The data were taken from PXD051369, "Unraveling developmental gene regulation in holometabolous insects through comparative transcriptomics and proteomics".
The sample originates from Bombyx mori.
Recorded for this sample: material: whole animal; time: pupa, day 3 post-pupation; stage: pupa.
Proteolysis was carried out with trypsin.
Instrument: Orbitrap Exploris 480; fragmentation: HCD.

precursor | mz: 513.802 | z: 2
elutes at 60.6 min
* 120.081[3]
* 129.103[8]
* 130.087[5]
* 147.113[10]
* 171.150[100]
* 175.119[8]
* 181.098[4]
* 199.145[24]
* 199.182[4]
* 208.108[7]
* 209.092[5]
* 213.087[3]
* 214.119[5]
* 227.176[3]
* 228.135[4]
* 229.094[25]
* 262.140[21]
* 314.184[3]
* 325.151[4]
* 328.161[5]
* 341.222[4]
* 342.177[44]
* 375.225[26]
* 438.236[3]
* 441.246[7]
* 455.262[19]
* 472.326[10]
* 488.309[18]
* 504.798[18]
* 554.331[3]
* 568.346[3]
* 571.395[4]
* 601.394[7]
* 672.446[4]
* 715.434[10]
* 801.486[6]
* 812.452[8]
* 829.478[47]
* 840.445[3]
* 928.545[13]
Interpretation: QPETVALIR
Probability: 90%
Other candidates: none found
Molecular formula: C45H79N13O14
Calculated monoisotopic mass: 1025.5869 Da
Explained intensity: 12%
Backbone bonds with an ion: 5 of 8
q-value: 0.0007
Neutral mass: 1025.589 Da
Fragment matches: y1 +R = 175.119 | y4 +ALI = 472.326 | y5 +V = 571.395 | y6 +T = 672.446 | y7 +E = 801.486 | b2-H2O = 208.108 | b2-NH3 = 209.092 | precursor-H2O++ = 504.798